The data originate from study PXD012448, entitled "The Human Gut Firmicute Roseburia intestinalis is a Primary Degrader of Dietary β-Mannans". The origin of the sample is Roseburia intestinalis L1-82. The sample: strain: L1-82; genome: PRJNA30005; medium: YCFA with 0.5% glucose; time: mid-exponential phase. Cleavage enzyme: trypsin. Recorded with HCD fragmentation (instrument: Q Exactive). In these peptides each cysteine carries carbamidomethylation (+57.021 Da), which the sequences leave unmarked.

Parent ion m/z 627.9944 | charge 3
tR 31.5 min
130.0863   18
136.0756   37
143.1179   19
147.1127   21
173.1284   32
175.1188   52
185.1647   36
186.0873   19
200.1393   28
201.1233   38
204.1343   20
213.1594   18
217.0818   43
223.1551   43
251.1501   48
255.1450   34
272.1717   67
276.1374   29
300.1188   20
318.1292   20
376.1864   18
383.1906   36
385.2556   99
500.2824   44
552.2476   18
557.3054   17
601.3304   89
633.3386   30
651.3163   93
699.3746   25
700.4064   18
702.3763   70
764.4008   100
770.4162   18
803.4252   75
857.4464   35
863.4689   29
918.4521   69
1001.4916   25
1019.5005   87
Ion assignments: {"int. VT-CO": 173.1284, "y1": 175.1188, "int. VI-CO": 185.1647, "int. VT": 201.1233, "int. VI": 213.1594, "int. TD": 217.0818, "y2-NH3": 255.1450, "y2": 272.1717, "b2": 276.1374, "int. TDT-H2O": 300.1188, "int. TDT": 318.1292, "int. EFV": 376.1864, "y3": 385.2556, "y4": 500.2824, "b4": 552.2476, "y5": 601.3304, "b5": 651.3163, "b6-CH4SO": 700.4064, "y6": 702.3763, "b6": 764.4008, "y7": 803.4252, "b7": 863.4689, "y8": 918.4521, "y9-H2O": 1001.4916, "y9": 1019.5005}
Sequence: M[Oxidation]KEFVIVTDTTTDLPR - firm
Monoisotopic mass: 1880.9554 Da
Explained intensity: 75%
Source protein: DegV domain-containing protein (RIL182_02947, C7GAB5)
Taxon: Roseburia intestinalis
Neutral mass: 1880.961 Da
Order not shown by the fragments: M1-K2, E3-F4